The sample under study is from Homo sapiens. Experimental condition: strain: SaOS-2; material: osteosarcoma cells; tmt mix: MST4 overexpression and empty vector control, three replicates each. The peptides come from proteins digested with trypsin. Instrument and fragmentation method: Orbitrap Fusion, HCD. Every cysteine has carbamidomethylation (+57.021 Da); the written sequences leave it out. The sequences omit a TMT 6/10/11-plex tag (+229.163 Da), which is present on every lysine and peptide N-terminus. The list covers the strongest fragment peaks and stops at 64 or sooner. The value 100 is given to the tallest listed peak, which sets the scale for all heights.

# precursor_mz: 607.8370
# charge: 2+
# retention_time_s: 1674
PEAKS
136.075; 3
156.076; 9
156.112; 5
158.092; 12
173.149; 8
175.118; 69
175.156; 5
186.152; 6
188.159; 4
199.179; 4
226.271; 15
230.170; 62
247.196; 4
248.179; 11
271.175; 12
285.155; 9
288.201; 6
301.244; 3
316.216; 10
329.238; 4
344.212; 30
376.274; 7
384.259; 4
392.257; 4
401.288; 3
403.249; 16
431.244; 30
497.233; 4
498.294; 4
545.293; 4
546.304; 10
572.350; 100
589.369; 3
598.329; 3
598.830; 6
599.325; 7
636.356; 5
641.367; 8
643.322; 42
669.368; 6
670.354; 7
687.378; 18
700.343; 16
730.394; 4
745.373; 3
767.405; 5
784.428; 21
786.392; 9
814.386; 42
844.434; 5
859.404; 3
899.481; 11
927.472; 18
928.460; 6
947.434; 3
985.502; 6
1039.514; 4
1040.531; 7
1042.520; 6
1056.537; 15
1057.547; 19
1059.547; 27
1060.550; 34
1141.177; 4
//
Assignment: NSPN(+0.98)GNLIR (prob. 0.99)
Modifications: deamidation on N4
Chemical formula: C48[13C]4H88N15[15N]O17
Mass error: -1.9 ppm
Bonds covered: 8 of 8
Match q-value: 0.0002
Protein: Cohesin subunit SA-1 (STAG1, Q8WVM7)
Measured neutral mass: 1213.659 Da
Residues the ladder does not order: none
Annotation:
* 175.12 = y1
* 288.20 = y2
* 401.29 = y3
* 572.35 = y5
* 687.38 = y6
* 784.43 = y7
* 344.21 = b1
* 431.24 = b2
* 643.32 = b4
* 700.34 = b5
* 814.39 = b6
* 927.47 = b7
* 158.09 = y1-17
* 271.18 = y2-17
* 384.26 = y3-17
* 670.35 = y6-17
* 767.41 = y7-17
* 316.22 = a1
* 403.25 = a2
* 786.39 = a6
* 899.48 = a7
* 598.83 = p-18^2
* 599.33 = p-17^2
* 285.16 = int GNL
* 497.23 = int PN(+0.98)GNL
* 230.17 = intact tag